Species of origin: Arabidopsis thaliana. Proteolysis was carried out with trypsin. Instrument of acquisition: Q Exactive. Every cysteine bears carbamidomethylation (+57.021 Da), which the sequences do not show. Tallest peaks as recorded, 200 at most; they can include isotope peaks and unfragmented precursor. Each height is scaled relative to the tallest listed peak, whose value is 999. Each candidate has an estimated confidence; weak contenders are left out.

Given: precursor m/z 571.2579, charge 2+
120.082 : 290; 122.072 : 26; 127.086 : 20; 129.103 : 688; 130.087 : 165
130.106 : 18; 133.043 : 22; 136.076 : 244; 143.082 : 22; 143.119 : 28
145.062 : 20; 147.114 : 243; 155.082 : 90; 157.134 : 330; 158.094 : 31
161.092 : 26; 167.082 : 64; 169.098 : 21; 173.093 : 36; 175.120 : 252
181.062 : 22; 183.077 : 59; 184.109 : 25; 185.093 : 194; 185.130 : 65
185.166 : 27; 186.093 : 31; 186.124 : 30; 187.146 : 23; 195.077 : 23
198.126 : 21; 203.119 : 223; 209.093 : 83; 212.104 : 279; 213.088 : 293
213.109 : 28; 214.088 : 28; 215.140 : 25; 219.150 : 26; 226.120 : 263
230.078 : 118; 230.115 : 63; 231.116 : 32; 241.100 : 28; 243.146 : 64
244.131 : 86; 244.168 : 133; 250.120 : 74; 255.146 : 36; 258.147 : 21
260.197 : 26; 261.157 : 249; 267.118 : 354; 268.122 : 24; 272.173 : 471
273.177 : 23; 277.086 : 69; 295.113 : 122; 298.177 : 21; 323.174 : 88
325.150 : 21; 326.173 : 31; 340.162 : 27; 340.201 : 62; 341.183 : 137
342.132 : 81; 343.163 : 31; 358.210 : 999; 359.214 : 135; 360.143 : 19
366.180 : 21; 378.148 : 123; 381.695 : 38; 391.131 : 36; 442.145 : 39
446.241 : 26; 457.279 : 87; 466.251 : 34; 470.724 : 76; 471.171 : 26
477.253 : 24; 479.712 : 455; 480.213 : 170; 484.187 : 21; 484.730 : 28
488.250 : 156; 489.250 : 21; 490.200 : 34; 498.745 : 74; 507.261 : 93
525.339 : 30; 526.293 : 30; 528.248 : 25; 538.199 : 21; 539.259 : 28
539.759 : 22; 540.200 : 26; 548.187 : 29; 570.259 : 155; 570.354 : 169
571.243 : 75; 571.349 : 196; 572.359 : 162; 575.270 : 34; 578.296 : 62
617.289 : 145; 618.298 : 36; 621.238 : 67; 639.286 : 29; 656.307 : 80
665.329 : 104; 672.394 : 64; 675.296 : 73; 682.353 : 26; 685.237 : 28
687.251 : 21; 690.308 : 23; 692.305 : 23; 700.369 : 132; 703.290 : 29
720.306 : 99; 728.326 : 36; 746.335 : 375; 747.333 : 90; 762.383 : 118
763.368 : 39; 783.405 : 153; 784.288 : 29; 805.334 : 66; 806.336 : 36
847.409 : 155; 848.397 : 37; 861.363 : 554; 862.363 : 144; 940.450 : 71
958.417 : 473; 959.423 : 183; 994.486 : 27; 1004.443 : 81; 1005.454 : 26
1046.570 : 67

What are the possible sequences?
M[Oxidation]FM[Oxidation]ENVPNK [0.99]

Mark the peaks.
m/z 120.082: imm F
m/z 129.103: y1-H2O
m/z 130.087: y1-NH3
m/z 130.106: y1-H2O M+1
m/z 147.114: y1
m/z 231.116: b2-CH4SO
m/z 243.146: y2-H2O
m/z 244.131: y2-NH3
m/z 261.157: y2
m/z 267.118: a2
m/z 268.122: a2 M+1
m/z 295.113: b2
m/z 325.150: int. ENV-H2O
m/z 340.201: y3-H2O
m/z 341.183: y3-NH3
m/z 343.163: int. ENV
m/z 358.210: y3
m/z 359.214: y3 M+1
m/z 378.148: b3-CH4SO
m/z 391.131: int. M[Oxidation]EN
m/z 442.145: b3
m/z 457.279: y4
m/z 490.200: int. M[Oxidation]ENV
m/z 538.199: int. FM[Oxidation]EN
m/z 539.259: precursor-CH4SO++
m/z 539.759: precursor-CH4SO++ M+1
m/z 621.238: b5-CH4SO
m/z 682.353: y6-H2O
m/z 685.237: b5
m/z 700.369: y6
m/z 720.306: b6-CH4SO
m/z 783.405: y7-CH4SO
m/z 847.409: y7
m/z 994.486: y8

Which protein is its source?
Ferredoxin--NADP reductase, root isozyme 2, chloroplastic (RFNR2, Q9S9P8), residues 253 to 261; number of other genes with the same peptide: 2.

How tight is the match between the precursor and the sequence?
The computed m/z is 571.2545; the error is therefore +6.0 ppm.

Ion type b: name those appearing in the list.
b2, b3 and b5.